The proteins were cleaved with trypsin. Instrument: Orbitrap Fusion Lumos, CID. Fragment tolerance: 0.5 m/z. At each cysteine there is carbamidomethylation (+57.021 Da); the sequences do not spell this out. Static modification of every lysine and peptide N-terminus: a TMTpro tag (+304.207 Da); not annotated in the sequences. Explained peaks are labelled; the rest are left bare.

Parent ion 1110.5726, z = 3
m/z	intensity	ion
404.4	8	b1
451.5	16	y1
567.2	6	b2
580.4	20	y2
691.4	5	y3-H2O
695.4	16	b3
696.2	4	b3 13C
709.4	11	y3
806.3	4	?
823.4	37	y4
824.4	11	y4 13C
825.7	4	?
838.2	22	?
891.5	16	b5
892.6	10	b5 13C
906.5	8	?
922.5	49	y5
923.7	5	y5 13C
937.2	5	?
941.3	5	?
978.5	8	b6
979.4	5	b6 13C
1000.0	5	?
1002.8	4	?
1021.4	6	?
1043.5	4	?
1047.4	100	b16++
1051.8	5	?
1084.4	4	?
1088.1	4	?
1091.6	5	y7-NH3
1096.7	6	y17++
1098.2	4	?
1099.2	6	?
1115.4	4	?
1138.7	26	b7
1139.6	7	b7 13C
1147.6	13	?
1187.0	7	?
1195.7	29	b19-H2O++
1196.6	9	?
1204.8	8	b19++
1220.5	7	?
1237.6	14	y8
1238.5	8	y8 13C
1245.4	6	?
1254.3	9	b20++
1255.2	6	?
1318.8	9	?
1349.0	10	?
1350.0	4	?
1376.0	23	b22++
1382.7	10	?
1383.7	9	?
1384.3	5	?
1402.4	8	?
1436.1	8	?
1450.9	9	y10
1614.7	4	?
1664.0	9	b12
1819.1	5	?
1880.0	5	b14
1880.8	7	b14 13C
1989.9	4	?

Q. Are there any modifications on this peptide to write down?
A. No modification to report.

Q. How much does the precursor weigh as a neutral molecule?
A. A neutral mass of 3328.696 Da follows from (m/z − 1.00728) × 3.

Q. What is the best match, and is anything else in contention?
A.
1. VYQPVSCPLSDLSENVESVVNEEK (prob. 0.99)

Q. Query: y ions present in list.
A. y1, y2, y3, y4, y5, y8, y10 and y17.

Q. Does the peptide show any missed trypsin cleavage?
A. None.

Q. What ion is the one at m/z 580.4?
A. m/z 580.4 represents y2, namely the last 2 residues (EK), charge 1+.